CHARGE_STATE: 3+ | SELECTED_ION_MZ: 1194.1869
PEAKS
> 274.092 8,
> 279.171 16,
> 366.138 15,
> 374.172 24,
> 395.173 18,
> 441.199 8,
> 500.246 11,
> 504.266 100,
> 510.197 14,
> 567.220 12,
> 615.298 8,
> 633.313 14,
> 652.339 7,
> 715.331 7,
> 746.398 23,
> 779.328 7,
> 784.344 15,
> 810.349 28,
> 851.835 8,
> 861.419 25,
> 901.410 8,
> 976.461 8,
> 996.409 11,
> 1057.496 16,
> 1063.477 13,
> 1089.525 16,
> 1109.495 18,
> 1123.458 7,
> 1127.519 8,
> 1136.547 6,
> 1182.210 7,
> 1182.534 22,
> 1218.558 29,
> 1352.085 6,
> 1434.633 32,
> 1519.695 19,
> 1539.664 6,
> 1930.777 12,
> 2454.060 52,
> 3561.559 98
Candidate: EPWDGKDGELPVEDDIDLSDVELDDLEKDEL + a calcium ion in place of two protons (+37.947 Da) (site open) [0.40]
Peak assignments: 395.173 is b3-H2O, 441.199 is internal PVED, 504.266 is y4, 510.197 is b4-H2O, 567.220 is b5-H2O, 615.298 is y5-H2O, 633.313 is y5, 746.398 is y6, 779.328 is y13^2+, 784.344 is b14^2+, 810.349 is b7-H2O, 861.419 is y7, 976.461 is y8, 996.409 is b9-H2O, 1089.525 is y9, 1109.495 is b10-H2O, 1123.458 is b20-H2O^2+, 1127.519 is b10, 1218.558 is y10, 1352.085 is b24-NH3^2+, 1434.633 is y25^2+, 1539.664 is y13-H2O, 2454.060 is y21

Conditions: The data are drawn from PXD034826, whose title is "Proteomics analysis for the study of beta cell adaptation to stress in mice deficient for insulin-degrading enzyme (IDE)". The sample was sourced from Mus musculus. Conditions of this sample: strain: NOD; material: pancreatic islets. The enzyme used for digestion was trypsin. The spectra were recorded on timsTOF. The software merged each recognised isotope cluster into one peak at charge 1.